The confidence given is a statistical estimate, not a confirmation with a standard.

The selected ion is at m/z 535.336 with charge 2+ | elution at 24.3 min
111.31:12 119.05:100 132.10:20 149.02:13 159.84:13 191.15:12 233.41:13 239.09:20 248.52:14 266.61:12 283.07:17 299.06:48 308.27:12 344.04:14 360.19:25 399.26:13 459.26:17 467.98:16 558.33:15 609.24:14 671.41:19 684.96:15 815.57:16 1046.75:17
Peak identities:
132.10	y1
360.19	b3
459.26	b4
671.41	b6
Candidate sequences:
#1 VPYVVLPGLI (confidence 99%)
Modified residues: none
Elemental formula: C54H88N10O12
Bonds covered: 4 of 9
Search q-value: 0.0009
Observed mass: 1068.657 Da
Residues the ladder does not order: V1-Y3, V5-L6, P7-L9

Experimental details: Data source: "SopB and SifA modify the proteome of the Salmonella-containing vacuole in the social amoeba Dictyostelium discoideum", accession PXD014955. Species listed for the study: Dictyostelium discoideum and Salmonella enterica subsp. enterica serovar Typhimurium str. 14028S. Vacuole-enriched fractions run on NuPAGE 4-12% gel, each lane cut into 10 slices, reduced, alkylated, in-gel trypsin digestion, C18 desalting; nano-LC (EASY-nLC 1000, 15 cm C18, 30 min gradient) on Q Exactive Plus, DDA top-10 HCD. Experimental condition: fraction: gel slice 2. Peptides were produced with trypsin as the protease. Fragmentation | HCD.